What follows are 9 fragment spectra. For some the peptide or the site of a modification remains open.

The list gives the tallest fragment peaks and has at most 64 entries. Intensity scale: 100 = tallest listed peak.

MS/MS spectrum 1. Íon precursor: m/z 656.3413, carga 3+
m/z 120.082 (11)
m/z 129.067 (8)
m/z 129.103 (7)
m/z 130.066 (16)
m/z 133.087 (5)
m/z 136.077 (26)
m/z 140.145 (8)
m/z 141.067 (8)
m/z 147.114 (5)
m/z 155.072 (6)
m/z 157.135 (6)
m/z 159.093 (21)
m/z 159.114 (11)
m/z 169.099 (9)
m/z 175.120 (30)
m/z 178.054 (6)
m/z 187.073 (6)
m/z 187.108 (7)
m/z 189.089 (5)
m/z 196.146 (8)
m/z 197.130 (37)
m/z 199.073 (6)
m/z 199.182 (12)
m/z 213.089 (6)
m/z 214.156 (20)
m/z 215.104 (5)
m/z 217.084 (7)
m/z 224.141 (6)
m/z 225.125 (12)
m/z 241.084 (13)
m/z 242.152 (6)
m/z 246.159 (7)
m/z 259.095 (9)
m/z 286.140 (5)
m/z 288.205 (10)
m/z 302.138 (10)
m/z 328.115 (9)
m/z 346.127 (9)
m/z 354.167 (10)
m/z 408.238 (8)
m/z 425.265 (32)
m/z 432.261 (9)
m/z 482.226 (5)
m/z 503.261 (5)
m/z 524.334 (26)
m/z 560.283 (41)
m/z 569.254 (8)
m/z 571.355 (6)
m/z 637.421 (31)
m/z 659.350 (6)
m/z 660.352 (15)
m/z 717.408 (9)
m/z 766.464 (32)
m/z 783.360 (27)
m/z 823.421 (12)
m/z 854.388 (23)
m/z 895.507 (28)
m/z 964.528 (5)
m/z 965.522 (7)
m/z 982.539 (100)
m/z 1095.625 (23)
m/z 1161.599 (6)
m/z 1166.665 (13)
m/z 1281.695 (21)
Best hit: ILPALC[+58.0055]HDITDWVVGTR
P(correct): 90%
Fragment ions: 159.093: immonium W; 175.120: y1; 199.182: a2; 432.261: y4; 717.408: y6; 1161.599: y10

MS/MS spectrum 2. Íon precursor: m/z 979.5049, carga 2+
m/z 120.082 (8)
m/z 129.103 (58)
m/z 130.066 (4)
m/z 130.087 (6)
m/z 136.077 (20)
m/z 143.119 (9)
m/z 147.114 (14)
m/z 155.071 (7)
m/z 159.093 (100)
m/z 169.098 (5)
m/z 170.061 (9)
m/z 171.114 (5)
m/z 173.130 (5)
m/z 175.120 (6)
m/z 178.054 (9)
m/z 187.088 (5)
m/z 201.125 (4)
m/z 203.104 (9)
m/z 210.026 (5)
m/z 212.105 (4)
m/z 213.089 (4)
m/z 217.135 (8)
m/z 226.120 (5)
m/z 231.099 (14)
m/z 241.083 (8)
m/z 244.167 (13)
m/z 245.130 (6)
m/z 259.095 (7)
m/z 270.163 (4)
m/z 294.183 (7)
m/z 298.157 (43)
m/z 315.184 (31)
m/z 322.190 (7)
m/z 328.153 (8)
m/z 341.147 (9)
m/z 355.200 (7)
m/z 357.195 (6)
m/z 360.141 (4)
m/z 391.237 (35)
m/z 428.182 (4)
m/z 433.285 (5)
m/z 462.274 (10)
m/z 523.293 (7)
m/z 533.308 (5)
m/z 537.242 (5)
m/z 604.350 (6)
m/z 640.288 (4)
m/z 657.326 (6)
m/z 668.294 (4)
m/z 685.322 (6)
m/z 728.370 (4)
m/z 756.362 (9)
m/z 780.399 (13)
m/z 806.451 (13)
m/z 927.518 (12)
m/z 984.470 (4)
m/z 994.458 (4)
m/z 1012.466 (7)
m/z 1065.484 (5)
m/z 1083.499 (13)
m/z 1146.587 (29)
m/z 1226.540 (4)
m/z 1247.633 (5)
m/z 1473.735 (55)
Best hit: GIWKPETPQDSSGLAPFK
P(correct): 99%
Fragment ions: 120.082: immonium F; 129.103: y1-H2O; 130.087: y1-NH3; 143.119: a2; 147.114: y1; 159.093: immonium W; 169.098: internal AP; 171.114: b2; 203.104: internal ET-CO; 213.089: internal ET-H2O; 217.135: internal PF-CO; 226.120: internal PQ; 231.099: internal ET; 245.130: internal PF; 294.183: y2; 315.184: internal WK; 328.153: internal PET; 341.147: internal PQD; 355.200: internal KPE; 357.195: b3; 391.237: y3; 428.182: internal PQDS; 462.274: y4; 668.294: internal PETPQD; 728.370: y14-H2O(2+); 806.451: y8; 1146.587: y11; 1247.633: y12; 1473.735: y14

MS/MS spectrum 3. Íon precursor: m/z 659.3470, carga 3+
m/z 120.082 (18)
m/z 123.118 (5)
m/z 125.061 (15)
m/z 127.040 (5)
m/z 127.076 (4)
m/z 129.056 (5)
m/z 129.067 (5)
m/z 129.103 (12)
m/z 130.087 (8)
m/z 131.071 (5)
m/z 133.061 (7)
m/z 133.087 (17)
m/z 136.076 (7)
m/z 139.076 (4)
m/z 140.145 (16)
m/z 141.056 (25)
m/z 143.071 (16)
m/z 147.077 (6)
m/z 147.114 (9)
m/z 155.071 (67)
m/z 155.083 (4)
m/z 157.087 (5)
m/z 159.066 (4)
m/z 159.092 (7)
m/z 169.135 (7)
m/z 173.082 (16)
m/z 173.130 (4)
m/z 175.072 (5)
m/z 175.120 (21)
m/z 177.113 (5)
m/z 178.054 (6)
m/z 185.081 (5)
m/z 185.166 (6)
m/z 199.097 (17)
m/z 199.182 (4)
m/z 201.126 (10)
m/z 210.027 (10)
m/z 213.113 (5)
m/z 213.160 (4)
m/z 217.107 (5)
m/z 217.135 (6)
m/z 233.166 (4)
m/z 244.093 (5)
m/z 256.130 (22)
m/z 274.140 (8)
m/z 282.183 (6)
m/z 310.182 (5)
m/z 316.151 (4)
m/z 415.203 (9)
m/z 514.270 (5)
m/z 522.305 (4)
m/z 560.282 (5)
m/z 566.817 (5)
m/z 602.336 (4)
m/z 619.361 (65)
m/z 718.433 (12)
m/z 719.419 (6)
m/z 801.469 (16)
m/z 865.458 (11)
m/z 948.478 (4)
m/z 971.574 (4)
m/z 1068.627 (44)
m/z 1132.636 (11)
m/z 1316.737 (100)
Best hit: SSVLSNQQPGLM(ox)VPFSLR
P(correct): 90%
Fragment ions: 120.082: immonium F; 147.077: a2; 175.072: b2; 175.120: y1; 256.130: b3-H2O; 274.140: b3; 310.182: y5(2+); 415.203: internal PGLM(ox); 514.270: internal PGLM(ox)V; 522.305: y4; 566.817: y10(2+); 602.336: y5-NH3; 619.361: y5; 718.433: y6; 801.469: y7-CH4SO; 865.458: y7; 971.574: y9-CH4SO; 1068.627: y10-CH4SO; 1132.636: y10

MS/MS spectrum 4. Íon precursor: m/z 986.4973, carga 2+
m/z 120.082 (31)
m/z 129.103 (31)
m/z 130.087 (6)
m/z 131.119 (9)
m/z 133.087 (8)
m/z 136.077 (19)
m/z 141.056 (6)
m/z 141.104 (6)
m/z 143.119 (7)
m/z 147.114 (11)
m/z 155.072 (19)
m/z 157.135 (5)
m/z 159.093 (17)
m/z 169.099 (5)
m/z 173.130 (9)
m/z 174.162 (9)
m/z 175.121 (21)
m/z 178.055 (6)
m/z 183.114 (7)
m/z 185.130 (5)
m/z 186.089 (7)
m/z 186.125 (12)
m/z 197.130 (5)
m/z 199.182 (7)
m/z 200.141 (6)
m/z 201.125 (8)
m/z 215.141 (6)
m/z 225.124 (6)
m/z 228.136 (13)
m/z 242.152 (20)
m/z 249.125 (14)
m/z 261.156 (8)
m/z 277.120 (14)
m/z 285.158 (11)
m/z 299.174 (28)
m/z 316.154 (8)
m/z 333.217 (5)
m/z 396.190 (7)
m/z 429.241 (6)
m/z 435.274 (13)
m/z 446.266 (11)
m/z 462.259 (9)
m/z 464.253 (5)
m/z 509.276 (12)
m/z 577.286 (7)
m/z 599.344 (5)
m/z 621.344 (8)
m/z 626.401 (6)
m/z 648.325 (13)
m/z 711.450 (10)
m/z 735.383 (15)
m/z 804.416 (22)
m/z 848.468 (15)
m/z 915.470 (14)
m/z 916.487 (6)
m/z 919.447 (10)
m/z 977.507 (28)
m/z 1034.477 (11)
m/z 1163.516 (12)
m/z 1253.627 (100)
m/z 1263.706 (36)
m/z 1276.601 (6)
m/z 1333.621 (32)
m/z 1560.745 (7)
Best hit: LQGINLGLEDDGVADESVK
P(correct): 99%
Fragment ions: 129.103: y1-H2O; 130.087: y1-NH3; 147.114: y1; 225.124: b2-NH3; 228.136: internal GVA; 242.152: b2; 285.158: internal GIN; 299.174: b3; 316.154: internal ESV; 333.217: y3; 462.259: y4; 509.276: b5-NH3; 577.286: y5; 648.325: y6; 804.416: y8; 919.447: y9; 977.507: precursor-H2O(2+); 1034.477: y10; 1163.516: y11; 1276.601: y12; 1333.621: y13; 1560.745: y15

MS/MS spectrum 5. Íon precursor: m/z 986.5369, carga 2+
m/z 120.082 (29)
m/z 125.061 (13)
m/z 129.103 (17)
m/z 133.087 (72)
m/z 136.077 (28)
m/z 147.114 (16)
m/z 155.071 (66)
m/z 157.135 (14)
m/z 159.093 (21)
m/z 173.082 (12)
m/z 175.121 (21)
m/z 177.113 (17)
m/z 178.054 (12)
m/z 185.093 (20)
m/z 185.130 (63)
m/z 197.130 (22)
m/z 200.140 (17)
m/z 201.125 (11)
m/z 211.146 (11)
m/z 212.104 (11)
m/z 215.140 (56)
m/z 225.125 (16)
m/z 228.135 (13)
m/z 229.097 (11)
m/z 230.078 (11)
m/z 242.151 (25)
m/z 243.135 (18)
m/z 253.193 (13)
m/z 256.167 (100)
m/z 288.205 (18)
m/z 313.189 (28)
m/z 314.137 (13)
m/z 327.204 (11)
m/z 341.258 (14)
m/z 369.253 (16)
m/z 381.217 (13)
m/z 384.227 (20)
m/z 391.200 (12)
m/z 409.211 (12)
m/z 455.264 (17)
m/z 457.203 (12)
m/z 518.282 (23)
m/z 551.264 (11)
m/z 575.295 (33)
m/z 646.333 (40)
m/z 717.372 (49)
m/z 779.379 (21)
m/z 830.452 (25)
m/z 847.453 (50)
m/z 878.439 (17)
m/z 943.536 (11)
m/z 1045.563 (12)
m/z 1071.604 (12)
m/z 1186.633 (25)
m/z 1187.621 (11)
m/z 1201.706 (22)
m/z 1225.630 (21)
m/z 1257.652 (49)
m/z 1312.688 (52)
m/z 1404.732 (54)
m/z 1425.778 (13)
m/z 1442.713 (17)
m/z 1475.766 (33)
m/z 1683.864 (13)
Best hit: IAALQAFADQLIAAGHYAK
P(correct): 99%
Fragment ions: 120.082: immonium F; 129.103: y1-H2O; 136.077: immonium Y; 147.114: y1; 157.135: a2; 185.130: b2; 200.140: y2-H2O; 201.125: y2-NH3; 242.151: internal LQ; 256.167: b3; 313.189: internal ALQ; 341.258: a4; 369.253: b4; 381.217: y3; 384.227: internal AALQ; 518.282: y4; 575.295: y5; 646.333: y6; 717.372: y7; 830.452: y8; 943.536: y9; 1071.604: y10; 1186.633: y11; 1257.652: y12; 1404.732: y13; 1475.766: y14

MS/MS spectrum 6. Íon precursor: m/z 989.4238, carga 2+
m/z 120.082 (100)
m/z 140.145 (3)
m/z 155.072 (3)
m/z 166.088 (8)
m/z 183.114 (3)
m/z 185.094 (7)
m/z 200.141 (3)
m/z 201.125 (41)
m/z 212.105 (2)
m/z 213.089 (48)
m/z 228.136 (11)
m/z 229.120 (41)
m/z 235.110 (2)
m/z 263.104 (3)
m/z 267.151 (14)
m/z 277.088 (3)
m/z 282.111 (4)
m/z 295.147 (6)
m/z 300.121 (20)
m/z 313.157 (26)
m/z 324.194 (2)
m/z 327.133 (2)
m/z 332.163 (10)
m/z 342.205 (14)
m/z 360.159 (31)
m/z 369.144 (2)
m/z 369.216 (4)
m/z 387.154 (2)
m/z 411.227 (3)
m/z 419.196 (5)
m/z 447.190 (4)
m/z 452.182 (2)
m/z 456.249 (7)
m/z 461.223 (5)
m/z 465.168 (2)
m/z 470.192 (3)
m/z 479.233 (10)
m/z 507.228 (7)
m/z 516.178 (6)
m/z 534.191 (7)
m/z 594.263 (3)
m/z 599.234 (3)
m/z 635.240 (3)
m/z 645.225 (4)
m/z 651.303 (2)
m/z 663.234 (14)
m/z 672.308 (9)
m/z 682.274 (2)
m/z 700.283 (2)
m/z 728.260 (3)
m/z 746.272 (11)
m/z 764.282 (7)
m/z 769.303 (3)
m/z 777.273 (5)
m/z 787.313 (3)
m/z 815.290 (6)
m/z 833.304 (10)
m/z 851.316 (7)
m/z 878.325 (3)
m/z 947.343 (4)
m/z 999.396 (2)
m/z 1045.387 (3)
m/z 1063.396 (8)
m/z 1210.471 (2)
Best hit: DILNPDSSM(ox)ETSPDFFF
P(correct): 90%
Fragment ions: 120.082: immonium F; 166.088: y1; 185.094: internal SP; 200.141: internal LN-CO; 201.125: a2; 212.105: internal NP; 213.089: internal PD; 228.136: internal LN; 229.120: b2; 235.110: internal DF-CO; 263.104: internal DF; 277.088: internal M(ox)E; 282.111: internal PDS-H2O; 295.147: y2-H2O; 300.121: internal PDS; 313.157: y2; 324.194: b3-H2O; 327.133: internal NPD; 342.205: b3; 360.159: internal PDF; 387.154: internal PDSS; 447.190: internal SPDF; 456.249: b4; 465.168: internal SM(ox)ET; 507.228: internal PDFF; 534.191: internal PDSSM(ox); 651.303: b6-NH3; 663.234: internal PDSSM(ox)E; 672.308: y5

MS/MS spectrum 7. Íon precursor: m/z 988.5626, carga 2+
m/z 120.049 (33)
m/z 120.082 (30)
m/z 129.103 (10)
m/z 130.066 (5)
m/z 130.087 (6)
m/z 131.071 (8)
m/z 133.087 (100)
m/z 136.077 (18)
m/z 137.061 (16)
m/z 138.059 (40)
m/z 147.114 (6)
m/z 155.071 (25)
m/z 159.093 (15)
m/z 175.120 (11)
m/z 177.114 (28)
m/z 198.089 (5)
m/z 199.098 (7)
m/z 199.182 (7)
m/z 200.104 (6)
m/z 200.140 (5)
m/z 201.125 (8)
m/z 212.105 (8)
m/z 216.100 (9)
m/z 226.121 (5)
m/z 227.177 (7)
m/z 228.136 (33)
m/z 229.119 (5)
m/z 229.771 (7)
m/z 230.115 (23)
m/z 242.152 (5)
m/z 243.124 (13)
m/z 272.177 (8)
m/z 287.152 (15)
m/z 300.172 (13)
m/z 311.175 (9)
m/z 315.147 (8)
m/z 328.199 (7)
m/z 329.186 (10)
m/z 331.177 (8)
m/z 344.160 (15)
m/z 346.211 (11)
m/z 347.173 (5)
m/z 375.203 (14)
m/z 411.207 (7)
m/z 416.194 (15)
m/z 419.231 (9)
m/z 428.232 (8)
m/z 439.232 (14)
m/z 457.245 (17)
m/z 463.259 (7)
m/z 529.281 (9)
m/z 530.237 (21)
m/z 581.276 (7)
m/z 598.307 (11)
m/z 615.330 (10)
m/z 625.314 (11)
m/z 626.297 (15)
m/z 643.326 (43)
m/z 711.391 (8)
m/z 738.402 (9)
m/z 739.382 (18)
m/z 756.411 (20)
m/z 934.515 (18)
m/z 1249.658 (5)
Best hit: not identified

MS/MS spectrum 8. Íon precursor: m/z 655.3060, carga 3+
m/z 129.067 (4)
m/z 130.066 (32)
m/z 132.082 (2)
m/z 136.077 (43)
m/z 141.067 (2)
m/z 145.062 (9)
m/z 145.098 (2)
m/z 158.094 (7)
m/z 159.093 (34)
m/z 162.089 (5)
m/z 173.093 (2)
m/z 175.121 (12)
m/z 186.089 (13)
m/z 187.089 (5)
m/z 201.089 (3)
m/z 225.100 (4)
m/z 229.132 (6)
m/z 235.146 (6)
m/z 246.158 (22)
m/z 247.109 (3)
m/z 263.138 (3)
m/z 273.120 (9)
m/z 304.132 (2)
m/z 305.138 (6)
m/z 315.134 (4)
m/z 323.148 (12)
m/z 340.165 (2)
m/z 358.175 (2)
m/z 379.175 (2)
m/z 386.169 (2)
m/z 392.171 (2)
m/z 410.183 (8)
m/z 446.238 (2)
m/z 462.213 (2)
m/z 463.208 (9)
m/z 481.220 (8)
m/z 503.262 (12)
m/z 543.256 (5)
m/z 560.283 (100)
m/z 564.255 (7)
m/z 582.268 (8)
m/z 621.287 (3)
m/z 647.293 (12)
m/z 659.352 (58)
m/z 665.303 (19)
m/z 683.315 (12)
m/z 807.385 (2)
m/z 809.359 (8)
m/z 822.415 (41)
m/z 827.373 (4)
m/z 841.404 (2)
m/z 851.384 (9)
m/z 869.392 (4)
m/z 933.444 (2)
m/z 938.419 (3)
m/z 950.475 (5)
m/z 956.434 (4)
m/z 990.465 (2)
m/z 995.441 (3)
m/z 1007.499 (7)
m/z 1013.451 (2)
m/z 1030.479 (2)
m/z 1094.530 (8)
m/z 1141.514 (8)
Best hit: unknown

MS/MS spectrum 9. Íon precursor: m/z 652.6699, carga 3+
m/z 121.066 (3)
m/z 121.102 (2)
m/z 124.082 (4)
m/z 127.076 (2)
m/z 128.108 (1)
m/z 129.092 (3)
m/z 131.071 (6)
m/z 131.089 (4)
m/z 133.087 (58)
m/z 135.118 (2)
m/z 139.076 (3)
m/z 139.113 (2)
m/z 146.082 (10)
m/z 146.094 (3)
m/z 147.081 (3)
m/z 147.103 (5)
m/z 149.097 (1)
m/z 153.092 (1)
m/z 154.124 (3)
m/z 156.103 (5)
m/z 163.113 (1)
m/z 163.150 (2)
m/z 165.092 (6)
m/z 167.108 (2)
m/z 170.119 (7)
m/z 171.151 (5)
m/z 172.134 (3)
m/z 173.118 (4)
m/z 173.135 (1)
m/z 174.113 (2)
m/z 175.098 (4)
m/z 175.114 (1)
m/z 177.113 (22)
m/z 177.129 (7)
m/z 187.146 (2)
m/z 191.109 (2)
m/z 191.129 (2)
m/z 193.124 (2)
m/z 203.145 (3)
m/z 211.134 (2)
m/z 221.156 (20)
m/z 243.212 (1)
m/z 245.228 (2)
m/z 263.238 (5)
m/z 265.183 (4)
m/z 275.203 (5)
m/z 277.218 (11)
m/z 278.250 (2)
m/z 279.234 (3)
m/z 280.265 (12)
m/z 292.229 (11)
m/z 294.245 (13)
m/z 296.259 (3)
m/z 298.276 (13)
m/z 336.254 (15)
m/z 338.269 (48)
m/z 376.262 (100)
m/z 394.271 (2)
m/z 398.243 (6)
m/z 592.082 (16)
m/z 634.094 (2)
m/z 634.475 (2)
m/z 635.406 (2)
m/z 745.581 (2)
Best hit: unidentified

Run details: Species of origin: Homo sapiens. Recorded for this sample: strain: Jurkat clone E6-1; material: cells; medium: RPMI-1640 with 10% FBS. Cleavage enzyme: trypsin. Run on Q Exactive. Where isotope peaks gave a fragment's charge, it was converted to its singly charged m/z.